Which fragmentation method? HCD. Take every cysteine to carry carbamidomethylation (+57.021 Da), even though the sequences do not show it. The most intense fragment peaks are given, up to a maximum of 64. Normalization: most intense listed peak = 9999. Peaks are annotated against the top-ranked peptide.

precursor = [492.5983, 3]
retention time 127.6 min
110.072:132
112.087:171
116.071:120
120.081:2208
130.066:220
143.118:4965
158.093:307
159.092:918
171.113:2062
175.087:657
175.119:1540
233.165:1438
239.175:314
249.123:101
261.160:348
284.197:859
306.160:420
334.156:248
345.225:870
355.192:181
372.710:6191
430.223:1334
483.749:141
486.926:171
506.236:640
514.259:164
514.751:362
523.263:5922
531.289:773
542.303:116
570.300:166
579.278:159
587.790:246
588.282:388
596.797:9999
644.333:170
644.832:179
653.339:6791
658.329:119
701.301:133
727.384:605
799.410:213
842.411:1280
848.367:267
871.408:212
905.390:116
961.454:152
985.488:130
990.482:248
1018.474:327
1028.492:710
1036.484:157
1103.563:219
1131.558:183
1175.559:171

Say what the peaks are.
y1 = 175.119; y3 = 345.225; y5 = 531.289; y7²⁺ = 372.710; y8²⁺ = 430.223; y9²⁺ = 523.263; y10²⁺ = 596.797; y11²⁺ = 653.339; b2 = 171.113; b3 = 284.197; b10 = 1131.558; y1-NH3 = 158.093; y5-NH3 = 514.259; y7-NH3 = 727.384; y8-NH3 = 842.411; y9-NH3 = 1028.492; y9-NH3²⁺ = 514.751; y10-NH3 = 1175.559; y10-H2O²⁺ = 587.790; y10-NH3²⁺ = 588.282; y11-H2O²⁺ = 644.333; y11-NH3²⁺ = 644.832; b9-NH3 = 985.488; a2 = 143.118; a10 = 1103.563; precursor-NH3³⁺ = 486.926; internal LF-CO = 233.165; internal LF = 261.160; internal FW-CO = 306.160; internal FW = 334.156; imm. R-NH3 = 112.087; imm. F = 120.081; imm. W = 159.092

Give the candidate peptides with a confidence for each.
GLLFWDGRGEGLR
Conf.: near certain

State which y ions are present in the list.
y1, y3, y5, y7, y8, y9, y10 and y11.

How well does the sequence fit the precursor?
We calculate m/z 492.5966, so the error is +3.4 ppm.

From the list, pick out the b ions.
b2, b3 and b10.